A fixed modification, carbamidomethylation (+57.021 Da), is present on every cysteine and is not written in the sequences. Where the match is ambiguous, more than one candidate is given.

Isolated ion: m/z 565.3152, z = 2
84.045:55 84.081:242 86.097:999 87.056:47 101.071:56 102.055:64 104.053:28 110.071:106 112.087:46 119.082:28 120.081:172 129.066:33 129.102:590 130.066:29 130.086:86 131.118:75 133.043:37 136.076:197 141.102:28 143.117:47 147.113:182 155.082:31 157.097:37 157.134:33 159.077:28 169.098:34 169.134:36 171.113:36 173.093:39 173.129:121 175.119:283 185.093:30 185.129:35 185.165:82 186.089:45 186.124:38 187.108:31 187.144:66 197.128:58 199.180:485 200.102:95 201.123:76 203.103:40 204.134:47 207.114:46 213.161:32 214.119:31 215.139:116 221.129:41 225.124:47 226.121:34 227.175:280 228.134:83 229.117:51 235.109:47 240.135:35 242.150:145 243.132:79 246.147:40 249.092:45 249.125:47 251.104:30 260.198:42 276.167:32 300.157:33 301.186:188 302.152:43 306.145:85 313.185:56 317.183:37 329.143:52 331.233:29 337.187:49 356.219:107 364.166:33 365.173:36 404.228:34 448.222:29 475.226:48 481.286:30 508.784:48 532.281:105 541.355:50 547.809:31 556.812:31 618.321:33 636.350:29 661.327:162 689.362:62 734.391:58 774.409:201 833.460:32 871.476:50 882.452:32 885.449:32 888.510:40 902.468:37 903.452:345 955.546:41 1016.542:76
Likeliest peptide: ILEIEQQTR - 0.99
Molecular formula: C48H84N14O17; Calculated monoisotopic mass: 1128.6139 Da; Error: +1.7 ppm; Explained intensity: 39%; Bond coverage: 8 of 8; Residues the ladder does not order: none
Fragment assignments:
| m/z | ion |
|---|---|
| 84.05 | imm E-H2O |
| 86.10 | imm L/I |
| 101.07 | imm Q |
| 102.06 | imm E |
| 112.09 | imm R-NH3 |
| 175.12 | y1+ |
| 199.18 | a2+ |
| 227.18 | b2+ |
| 276.17 | y2+ |
| 356.22 | b3+ |
| 404.23 | y3+ |
| 532.28 | y4+ |
| 661.33 | y5+ |
| 774.41 | y6+ |
| 885.45 | y7-H2O+ |
| 903.45 | y7+ |
| 1016.54 | y8+ |

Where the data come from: The protease here was trypsin.